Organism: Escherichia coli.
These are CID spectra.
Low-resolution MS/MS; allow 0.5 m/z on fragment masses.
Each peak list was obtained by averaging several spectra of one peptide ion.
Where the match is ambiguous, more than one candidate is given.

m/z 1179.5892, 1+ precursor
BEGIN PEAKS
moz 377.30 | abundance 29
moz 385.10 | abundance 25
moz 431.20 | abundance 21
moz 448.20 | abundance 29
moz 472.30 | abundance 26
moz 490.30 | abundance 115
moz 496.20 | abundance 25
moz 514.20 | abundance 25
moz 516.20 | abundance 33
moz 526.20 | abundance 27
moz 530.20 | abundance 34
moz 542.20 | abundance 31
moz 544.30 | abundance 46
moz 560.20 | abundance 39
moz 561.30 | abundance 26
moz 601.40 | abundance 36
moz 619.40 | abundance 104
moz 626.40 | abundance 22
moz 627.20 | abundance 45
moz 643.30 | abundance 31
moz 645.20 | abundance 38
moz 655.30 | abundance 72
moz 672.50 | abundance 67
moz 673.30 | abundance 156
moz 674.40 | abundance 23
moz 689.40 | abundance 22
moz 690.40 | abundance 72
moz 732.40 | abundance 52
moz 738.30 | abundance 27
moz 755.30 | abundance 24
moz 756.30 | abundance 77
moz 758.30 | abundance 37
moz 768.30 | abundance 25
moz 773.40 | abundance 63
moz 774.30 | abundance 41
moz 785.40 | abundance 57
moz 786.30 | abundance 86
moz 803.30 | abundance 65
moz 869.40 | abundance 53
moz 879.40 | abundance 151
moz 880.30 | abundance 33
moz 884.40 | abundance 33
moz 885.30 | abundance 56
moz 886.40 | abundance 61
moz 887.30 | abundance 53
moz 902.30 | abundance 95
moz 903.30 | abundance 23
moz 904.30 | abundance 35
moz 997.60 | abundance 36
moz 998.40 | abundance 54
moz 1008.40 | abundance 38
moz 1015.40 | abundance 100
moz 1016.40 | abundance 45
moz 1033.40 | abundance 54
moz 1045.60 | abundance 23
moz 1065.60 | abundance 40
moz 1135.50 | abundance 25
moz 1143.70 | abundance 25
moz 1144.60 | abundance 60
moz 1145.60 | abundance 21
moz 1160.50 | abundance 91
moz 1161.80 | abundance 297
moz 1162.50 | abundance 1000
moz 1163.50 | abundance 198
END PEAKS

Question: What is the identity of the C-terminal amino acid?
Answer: Lysine, symbol K.

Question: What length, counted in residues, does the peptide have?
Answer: 10 residues.

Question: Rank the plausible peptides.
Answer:
  NGEFIEITEK (99%)

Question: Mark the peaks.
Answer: y4 at 490.30, y5 at 619.40, y7 at 879.40, y7 isotope at 880.30, b9-H2O at 1015.40, b9-H2O isotope at 1016.40, p-NH3 at 1162.50